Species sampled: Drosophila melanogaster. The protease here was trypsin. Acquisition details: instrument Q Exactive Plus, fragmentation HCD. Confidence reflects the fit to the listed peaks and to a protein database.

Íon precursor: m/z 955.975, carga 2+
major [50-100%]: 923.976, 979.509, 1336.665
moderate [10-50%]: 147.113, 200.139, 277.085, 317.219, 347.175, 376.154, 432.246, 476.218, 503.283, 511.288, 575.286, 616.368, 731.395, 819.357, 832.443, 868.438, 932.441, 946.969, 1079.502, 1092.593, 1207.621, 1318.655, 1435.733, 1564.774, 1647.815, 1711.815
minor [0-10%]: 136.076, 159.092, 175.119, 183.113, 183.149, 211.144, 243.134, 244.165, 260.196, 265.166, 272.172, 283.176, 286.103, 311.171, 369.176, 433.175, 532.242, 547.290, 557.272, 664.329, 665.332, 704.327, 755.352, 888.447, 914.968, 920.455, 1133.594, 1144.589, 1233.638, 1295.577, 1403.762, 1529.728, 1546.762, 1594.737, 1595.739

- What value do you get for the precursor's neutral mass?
  (m/z − 1.00728) × 2 = 1909.935 Da.

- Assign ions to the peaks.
  147.11 = y1, 183.11 = b2-NH3, 200.14 = b2, 260.20 = y2, 277.09 = internal-M(+15.99)E, 283.18 = b3-CH4SO, 317.22 = y3, 347.18 = b3, 376.15 = internal-M(+15.99)EV, 432.25 = y4, 476.22 = b4, 503.28 = y5, 511.29 = b5-CH4SO, 547.29 = a5, 557.27 = b5-H2O, 575.29 = b5, 616.37 = y6, 704.33 = b6, 731.40 = y7, 755.35 = b7-CH4SO, 819.36 = b7, 832.44 = y8, 868.44 = b8-CH4SO, 920.46 = y16(2+), 923.98 = precursor-CH4SO(2+), 932.44 = b8, 946.97 = precursor-H2O(2+), 979.51 = y9, 1079.50 = b9, 1092.59 = y10, 1207.62 = y11, 1295.58 = b11, 1318.66 = y12-H2O, 1336.67 = y12, 1435.73 = y13, 1546.76 = y14-H2O, 1564.77 = y14, 1594.74 = b14, 1595.74 = b14+i, 1647.82 = y15-CH4SO, 1711.82 = y15

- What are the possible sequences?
  AKM(+15.99)EVEDLFTDLADGIK
Certainty: 99%
Runners-up: none

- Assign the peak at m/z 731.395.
  m/z 731.395 is due to y7, that is, the last 7 residues (DLADGIK), charge 1+.

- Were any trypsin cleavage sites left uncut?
  The count is 1, after K2.